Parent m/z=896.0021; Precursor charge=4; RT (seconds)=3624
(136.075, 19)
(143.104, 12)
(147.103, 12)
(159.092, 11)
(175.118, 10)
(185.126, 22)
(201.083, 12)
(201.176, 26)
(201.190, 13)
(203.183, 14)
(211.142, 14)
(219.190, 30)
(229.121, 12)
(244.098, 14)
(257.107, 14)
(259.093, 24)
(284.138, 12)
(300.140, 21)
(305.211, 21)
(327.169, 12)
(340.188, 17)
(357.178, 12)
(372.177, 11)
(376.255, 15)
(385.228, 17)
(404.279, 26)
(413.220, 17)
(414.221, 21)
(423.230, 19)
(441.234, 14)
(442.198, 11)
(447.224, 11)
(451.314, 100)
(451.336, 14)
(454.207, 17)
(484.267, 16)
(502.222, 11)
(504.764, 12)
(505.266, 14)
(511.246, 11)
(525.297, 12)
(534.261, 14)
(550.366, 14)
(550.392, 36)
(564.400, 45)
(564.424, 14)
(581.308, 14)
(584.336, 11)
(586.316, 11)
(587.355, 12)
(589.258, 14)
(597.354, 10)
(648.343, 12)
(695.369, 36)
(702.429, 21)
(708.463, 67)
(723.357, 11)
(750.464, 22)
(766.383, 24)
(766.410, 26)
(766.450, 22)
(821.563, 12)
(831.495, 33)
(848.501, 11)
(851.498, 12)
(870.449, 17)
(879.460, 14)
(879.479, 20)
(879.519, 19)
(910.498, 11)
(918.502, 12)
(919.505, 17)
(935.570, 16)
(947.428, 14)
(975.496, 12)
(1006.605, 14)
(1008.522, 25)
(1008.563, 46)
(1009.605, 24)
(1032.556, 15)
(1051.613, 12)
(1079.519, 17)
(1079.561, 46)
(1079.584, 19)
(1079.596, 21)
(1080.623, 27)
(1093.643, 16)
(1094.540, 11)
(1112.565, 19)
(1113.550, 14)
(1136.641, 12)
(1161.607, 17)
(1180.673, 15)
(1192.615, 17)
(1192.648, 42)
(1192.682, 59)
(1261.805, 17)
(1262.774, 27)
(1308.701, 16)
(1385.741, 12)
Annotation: {"451.314": "y1", "550.392": "y2", "708.463": "y4", "1051.613": "y7", "376.255": "b1", "695.369": "b4", "766.410": "b5", "879.479": "b6", "1008.522": "b7", "1079.561": "b8", "1192.648": "b9", "340.188": "int PIE", "357.178": "int GDAL", "441.234": "int PIET", "305.211": "intact tag"}
Sequence: (+304.21)-AFGDALEAIPM(+15.99)ALAENSGLQPIETLSAVK(+304.21)
Posterior probability: 0.90
PTMs: an iTRAQ 8-plex tag on the N-terminus, oxidation on M11 and an iTRAQ 8-plex tag on K29; Chemical formula: C145[13C]14H262N38[15N]2O50S; Theoretical neutral mass: 3579.9320 Da; Precursor error: +13.2 ppm; Intensity explained: 25%; Bonds covered: 11 of 28; Precursor neutral mass: 3579.979 Da
Likely interfering peptide: (+304.21)-VANIESGGEFTVSSAEEIIK(+304.21)/3 at m/z 896.83, with y2 564.400, y5 935.570, y6 1006.605, b8 1032.556, y7 1093.643, b9 1161.607, y8 1180.673

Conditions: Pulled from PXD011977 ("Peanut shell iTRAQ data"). The biological material was derived from Arachis hypogaea. The sample: run type: fraction series; material: shell; extract: high-pH reversed-phase peptide fraction; itraq channels: mixed treatment conditions. Digestion enzyme: trypsin. Mass spectrometer used: TripleTOF 5600.